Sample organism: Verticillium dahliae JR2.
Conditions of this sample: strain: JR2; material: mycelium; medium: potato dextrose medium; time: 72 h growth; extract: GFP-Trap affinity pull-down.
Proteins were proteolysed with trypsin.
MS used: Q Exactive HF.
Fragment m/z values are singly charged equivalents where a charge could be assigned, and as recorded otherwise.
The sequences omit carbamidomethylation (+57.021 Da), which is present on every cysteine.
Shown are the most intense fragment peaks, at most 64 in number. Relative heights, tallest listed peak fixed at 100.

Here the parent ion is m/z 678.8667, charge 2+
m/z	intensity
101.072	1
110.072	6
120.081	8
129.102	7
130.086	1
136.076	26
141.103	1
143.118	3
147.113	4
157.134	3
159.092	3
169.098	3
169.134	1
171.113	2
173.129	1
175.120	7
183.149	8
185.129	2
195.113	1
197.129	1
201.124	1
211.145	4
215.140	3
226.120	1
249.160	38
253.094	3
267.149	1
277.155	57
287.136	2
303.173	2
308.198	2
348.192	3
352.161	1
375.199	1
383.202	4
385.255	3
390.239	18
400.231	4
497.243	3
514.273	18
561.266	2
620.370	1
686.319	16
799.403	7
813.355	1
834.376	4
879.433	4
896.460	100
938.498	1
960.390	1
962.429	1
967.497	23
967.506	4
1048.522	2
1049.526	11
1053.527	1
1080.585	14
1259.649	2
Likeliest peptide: LYLAPIGDNPQR (0.99)
Precursor mass error: -0.7 ppm | Explained intensity: 81% | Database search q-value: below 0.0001 | Observed mass: 1355.719 Da
Identified fragments: {"imm. Q": 101.072, "imm. Y": 136.076, "int(AP-CO)": 141.103, "int(IG-CO)": 143.118, "int(LA-CO)": 157.134, "int(AP)": 169.098, "int(IG)": 171.113, "y1": 175.120, "int(PI-CO)": 183.149, "int(LA)": 185.129, "int(PI)": 211.145, "int(PQ)": 226.120, "a2": 249.160, "b2": 277.155, "int(YLA)": 348.192, "y3-NH3": 383.202, "b3": 390.239, "y3": 400.231, "y4-NH3": 497.243, "y4": 514.273, "y6": 686.319, "y7": 799.403, "y8-NH3": 879.433, "y8": 896.460, "y9": 967.497, "y10": 1080.585}